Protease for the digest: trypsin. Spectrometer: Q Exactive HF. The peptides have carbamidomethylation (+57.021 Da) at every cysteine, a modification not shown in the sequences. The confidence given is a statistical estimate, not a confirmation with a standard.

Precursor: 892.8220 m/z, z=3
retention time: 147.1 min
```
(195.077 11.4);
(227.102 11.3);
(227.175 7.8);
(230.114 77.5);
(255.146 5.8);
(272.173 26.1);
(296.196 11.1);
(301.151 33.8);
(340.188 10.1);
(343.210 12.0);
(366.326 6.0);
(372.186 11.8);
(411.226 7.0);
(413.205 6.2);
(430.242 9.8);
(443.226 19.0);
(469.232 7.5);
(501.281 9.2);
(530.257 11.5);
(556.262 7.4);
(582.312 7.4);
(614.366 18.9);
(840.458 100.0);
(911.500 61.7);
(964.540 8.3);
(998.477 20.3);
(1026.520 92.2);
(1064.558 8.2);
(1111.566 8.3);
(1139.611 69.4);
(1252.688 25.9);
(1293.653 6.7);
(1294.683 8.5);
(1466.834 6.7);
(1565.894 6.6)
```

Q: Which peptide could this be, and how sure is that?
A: TQAAASPEIEIVTLLLDAPEIASAPR
Confidence in the match: 0.99

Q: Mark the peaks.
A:
mz,ion
227.102,int PE
227.175,int LL
230.114,b2+
255.146,y2-NH3+
272.173,y2+
301.151,b3+
340.188,int PEI
343.210,y3+
372.186,b4+
411.226,int APEI
430.242,y4+
443.226,b5+
469.232,int PEIE
501.281,y5+
530.257,b6+
582.312,int PEIEI
614.366,y6+
840.458,y8+
911.500,y9+
998.477,b10+
1026.520,y10+
1111.566,b11+
1139.611,y11+
1252.688,y12+
1466.834,y14+
1565.894,y15+